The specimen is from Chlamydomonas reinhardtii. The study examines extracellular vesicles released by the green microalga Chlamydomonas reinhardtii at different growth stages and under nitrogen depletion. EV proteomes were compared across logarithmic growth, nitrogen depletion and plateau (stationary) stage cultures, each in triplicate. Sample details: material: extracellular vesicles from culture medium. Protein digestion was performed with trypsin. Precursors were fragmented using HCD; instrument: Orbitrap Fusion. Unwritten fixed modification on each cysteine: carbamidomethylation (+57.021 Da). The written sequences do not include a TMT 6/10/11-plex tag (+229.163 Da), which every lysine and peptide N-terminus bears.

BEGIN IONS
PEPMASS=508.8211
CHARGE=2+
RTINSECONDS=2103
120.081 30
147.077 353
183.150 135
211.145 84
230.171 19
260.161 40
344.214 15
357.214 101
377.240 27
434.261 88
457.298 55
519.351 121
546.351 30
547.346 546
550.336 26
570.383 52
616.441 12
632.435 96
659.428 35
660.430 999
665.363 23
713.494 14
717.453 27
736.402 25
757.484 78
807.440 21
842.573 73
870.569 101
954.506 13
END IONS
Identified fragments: imm F 120.081, y1 147.077, internal-LP-CO 183.150, internal-LP 211.145, tag ion 230.171, y2 260.161, y3 357.214, b1 377.240, b2 434.261, a3 519.351, b3 547.346, a4 632.435, b4 660.430, b5 757.484, a6 842.573, b6 870.569
Proposed peptide: FGLLPIQ
Chance of being right: 99%
Molecular formula: C47[13C]4H82N9[15N]O11 | Calculated monoisotopic mass: 1015.6269 Da | Mass error: +0.7 ppm | Explained intensity: 89% | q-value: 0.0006 | Source protein: Nucleolar protein 10 (CHLRE_05g237700v5, A8J8A6) | Taxon: Chlamydomonas reinhardtii | Precursor neutral mass: 1015.628 Da | Cleavage: one end was not made by the enzyme